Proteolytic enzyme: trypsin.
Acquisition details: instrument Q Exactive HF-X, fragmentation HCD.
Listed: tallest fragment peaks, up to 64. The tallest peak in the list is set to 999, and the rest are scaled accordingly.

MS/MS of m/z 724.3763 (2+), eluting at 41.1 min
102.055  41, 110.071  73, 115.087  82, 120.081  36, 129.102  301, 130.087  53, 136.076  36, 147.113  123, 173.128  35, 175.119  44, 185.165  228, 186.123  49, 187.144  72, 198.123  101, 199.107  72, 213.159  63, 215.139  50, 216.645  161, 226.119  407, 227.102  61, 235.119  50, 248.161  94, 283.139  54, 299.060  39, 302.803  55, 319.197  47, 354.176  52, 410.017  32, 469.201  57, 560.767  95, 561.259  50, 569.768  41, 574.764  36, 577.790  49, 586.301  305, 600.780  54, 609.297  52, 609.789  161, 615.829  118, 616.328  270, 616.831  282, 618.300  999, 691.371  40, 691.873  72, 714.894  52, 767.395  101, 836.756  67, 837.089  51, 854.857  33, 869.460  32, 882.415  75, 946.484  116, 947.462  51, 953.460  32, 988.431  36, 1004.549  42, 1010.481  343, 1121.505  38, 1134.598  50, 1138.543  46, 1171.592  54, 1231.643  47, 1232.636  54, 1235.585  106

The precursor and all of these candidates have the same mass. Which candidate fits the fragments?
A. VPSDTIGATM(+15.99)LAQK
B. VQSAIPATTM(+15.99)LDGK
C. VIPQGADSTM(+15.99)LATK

C
Per candidate, the matched b and y ions number 1 for A, 2 for B and 12 for C.

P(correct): 99%
Fragment matches: 147.113 is y1; 248.161 is y2; 319.197 is y3; 767.395 is y7; 882.415 is y8; 953.460 is y9; 1010.481 is y10; 1138.543 is y11; 569.768 is y11^2; 1235.585 is y12; 618.300 is y12^2; 213.159 is b2; 129.102 is y1-H2O; 130.087 is y1-NH3; 946.484 is y10-CH4SO; 1121.505 is y11-NH3; 560.767 is y11-H2O^2; 561.259 is y11-NH3^2; 1171.592 is y12-CH4SO; 586.301 is y12-CH4SO^2; 609.297 is y12-H2O^2; 609.789 is y12-NH3^2; 185.165 is a2; 198.123 is int(PQ-CO); 226.119 is int(PQ); 283.139 is int(PQG); 354.176 is int(PQGA); 469.201 is int(PQGAD)